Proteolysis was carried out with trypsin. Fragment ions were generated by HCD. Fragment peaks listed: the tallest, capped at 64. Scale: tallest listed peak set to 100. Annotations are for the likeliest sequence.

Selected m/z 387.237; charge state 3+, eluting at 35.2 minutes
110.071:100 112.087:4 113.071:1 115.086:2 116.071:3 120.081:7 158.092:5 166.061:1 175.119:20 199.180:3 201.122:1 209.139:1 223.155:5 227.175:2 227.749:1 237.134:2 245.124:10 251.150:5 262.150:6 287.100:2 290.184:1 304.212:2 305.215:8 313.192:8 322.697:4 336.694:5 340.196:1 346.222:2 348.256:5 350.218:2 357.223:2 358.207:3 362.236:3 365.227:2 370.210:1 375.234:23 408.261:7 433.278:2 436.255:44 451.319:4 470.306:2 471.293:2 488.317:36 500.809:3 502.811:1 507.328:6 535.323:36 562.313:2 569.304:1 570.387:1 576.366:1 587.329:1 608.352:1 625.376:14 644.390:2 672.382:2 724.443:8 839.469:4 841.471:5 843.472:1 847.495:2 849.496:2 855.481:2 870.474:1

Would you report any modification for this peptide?
Yes. Modification entry: a TMTpro tag on the N-terminus.

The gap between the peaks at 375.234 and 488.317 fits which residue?
Observed difference: 113.083. Matching residue: leucine or isoleucine (L/I). Residue mass: 113.084.

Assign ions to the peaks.
110.071 Imm-H, 112.087 Imm-R-NH3, 158.092 y1-NH3, 175.119 y1, 199.180 int(LL-CO), 201.122 int(LS), 209.139 int(VH-CO), 223.155 int(HL-CO), 227.175 int(LL), 237.134 int(VH), 245.124 y2-NH3, 251.150 int(HL), 262.150 y2, 305.215 cleaved tag, 313.192 y5²⁺, 336.694 b3²⁺, 350.218 int(VHL), 357.223 y3-H2O, 358.207 y3-NH3, 375.234 y3, 408.261 a1, 436.255 b1, 470.306 y4-H2O, 471.293 y4-NH3, 488.317 y4, 507.328 a2, 535.323 b2, 608.352 y5-NH3, 625.376 y5, 644.390 a3, 672.382 b3, 724.443 y6

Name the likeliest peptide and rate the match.
[TMTpro]-MVHLLSR
Estimated confidence: near certain

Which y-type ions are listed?
y1, y2, y3, y4, y5 and y6.

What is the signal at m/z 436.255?
m/z 436.255, ion b1, the first residue (M), charge 1+.

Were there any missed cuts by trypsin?
Zero.

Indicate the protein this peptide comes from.
Negative elongation factor C/D (NELFCD, Q8IXH7), residues 500 to 506.